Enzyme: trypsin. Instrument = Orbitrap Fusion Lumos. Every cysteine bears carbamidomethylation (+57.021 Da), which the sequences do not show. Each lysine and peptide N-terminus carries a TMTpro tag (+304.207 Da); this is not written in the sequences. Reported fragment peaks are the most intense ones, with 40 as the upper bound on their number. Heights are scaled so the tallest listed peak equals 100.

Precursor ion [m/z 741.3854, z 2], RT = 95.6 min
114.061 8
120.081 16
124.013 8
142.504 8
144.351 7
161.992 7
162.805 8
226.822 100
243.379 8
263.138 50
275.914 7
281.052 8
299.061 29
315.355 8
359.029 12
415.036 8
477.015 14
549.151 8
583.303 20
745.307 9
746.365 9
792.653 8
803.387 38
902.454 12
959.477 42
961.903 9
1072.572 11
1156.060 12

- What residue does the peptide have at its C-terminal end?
  Phenylalanine (F)

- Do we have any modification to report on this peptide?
  No, nothing to report.

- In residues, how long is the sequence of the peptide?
  10 residues long.

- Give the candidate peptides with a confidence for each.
  YDYGVGLFPF
ID confidence: secure, 99%

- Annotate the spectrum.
  imm F 120.081, y2 263.138, b2 583.303, b3 746.365, b4 803.387, b5 902.454, b6 959.477

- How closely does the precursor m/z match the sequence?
  m/z (calc) = 741.3854; error = 0.0 ppm.

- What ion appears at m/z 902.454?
  The m/z 902.454 peak is b5, meaning the first 5 residues (YDYGV), charge 1+.

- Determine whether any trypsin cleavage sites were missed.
  Zero.